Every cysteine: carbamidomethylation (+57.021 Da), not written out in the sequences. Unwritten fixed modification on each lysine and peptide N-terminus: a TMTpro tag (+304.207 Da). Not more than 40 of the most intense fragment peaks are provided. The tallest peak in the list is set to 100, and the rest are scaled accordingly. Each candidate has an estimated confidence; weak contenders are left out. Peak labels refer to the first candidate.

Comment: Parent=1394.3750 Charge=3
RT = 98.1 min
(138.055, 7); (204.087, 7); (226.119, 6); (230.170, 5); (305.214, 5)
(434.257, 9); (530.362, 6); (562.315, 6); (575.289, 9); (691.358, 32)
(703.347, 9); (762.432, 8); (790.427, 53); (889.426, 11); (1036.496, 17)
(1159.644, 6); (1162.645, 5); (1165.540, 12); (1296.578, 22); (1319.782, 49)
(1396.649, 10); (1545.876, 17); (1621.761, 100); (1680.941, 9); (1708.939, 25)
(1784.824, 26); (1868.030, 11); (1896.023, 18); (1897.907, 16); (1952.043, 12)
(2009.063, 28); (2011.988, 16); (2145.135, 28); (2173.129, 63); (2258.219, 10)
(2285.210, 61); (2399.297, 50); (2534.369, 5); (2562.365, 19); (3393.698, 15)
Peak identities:
226.119  int(PQ)
305.214  tag ion
434.257  b1
530.362  int(PK)
562.315  b2
575.289  y5
691.358  b3
703.347  y6
762.432  a4
790.427  b4
889.426  y7
1036.496  y8
1165.540  y9
1296.578  y10
1319.782  b6
1545.876  b8
1680.941  a9
1708.939  b9
1952.043  b11
2009.063  b12
2285.210  b14
Sequence: EQEVPKPEYWGGYILYPQVMEFWQGQTNR (confidence 99%)
Modified residues: only the fixed ones | Calculated monoisotopic mass: 4180.1014 Da | Bonds covered: 16 of 28 | Neutral mass: 4180.103 Da | Order taken from the database: P5-K6, P7-E8, W10-G11, Y13-I14, L15-V19, G25-R29

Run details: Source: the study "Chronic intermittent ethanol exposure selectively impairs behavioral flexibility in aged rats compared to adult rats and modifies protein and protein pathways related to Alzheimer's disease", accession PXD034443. Taxon: Rattus norvegicus. Experimental condition: material: hippocampus; time: aged (70 weeks old at start); tmt mix: ethanol gavage and water gavage rats; fraction: 9. The peptides result from digestion with trypsin. Recorded on Q Exactive HF.